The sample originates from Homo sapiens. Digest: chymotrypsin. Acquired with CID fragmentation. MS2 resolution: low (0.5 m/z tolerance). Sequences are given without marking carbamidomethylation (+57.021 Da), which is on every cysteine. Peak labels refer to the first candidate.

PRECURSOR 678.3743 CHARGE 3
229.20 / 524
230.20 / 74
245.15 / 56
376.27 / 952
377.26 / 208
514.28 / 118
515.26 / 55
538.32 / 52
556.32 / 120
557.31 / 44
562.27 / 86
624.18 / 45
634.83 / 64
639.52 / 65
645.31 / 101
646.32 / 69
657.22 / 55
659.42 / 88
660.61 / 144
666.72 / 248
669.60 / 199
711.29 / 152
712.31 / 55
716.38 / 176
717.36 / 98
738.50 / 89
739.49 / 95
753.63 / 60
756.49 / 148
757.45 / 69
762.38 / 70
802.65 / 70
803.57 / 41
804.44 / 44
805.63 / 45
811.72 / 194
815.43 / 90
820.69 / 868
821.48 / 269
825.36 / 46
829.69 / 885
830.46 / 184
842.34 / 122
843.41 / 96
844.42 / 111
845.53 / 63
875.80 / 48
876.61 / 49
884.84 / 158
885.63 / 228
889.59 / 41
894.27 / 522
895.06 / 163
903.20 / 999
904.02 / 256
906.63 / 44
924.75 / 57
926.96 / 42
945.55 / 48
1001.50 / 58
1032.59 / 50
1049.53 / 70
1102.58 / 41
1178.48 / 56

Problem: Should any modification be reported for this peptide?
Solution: No, none to report.

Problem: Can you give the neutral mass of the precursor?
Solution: 2032.101 Da, which is the difference m/z − 1.00728 multiplied by 3.

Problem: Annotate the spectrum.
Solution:
| m/z | ion |
|---|---|
| 229.20 | y2 |
| 376.27 | y3 |
| 377.26 | y3 iso1 |
| 538.32 | b6-H2O |
| 556.32 | b6 |
| 557.31 | b6 iso1 |
| 562.27 | y5 |
| 659.42 | y6 |
| 716.38 | y7 |
| 717.36 | y7 iso1 |
| 738.50 | b8-H2O |
| 739.49 | y15++ or b8-NH3 |
| 756.49 | b8 |
| 757.45 | b8 iso1 |
| 820.69 | b18-H2O++ |
| 829.69 | b18++ |
| 844.42 | y8 |
| 894.27 | b19-H2O++ |
| 903.20 | b19++ |
| 924.75 | y19++ |
| 945.55 | y9 |
| 1001.50 | b11 |
| 1032.59 | y10 |

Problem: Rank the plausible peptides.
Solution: GQGTLVTVSSASTKGPSVFPL (90%)

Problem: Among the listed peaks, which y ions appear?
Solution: y2, y3, y5, y6, y7, y8, y9, y10 and y19.

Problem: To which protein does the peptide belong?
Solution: Immunoglobulin gamma-1 heavy chain (P0DOX5), residues 110 to 130.

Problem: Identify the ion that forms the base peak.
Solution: m/z 903.20 is due to b19++, that is, the first 19 residues (GQGTLVTVSSASTKGPSVF), charge 2+.